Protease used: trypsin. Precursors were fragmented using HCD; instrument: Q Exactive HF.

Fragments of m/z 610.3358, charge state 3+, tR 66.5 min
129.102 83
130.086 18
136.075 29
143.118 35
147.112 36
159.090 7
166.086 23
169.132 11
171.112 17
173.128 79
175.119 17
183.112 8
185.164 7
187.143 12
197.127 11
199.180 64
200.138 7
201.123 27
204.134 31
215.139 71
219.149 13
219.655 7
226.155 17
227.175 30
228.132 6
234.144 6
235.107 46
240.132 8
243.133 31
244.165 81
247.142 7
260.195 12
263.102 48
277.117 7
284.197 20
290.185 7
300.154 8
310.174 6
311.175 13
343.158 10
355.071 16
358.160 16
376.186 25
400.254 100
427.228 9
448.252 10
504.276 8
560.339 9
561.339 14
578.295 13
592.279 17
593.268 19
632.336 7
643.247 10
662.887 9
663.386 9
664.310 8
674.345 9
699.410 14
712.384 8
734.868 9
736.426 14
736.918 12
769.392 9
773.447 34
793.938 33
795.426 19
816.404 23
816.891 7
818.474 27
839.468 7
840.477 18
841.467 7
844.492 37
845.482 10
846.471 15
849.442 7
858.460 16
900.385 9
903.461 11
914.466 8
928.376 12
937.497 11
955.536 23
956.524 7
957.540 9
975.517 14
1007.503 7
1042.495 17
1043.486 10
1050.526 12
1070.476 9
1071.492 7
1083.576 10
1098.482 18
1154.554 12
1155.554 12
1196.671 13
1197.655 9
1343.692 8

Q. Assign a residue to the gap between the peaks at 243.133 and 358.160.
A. The spacing comes out at 115.027. That corresponds to aspartate (D), residue mass 115.027.

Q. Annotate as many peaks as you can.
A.
| m/z | ion |
|---|---|
| 147.112 | y1+ +K |
| 244.165 | y2+ +P |
| 448.252 | y4+ +GF |
| 561.339 | y5+ +L |
| 818.474 | y8+ +GSI |
| 955.536 | y9+ +H |
| 1083.576 | y10+ +Q |
| 1196.671 | y11+ +L |
| 662.887 | y12++ +K |
| 736.426 | y13++ +F |
| 793.938 | y14++ +D |
| 858.460 | y15++ +E |
| 243.133 | b2+ +LE |
| 358.160 | b3+ +D |
| 578.295 | b10++ |
| 129.102 | y1-H2O+ |
| 130.086 | y1-NH3+ |
| 226.155 | y2-H2O+ |
| 849.442 | y15-H2O++ |
| 1050.526 | b9-H2O+ |
| 215.139 | a2+ |
| 284.197 | ILG internal |
| 663.386 | y12++ iso1 |

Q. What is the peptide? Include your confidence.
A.
1. LEDFKLQHGSILGFPK (99%)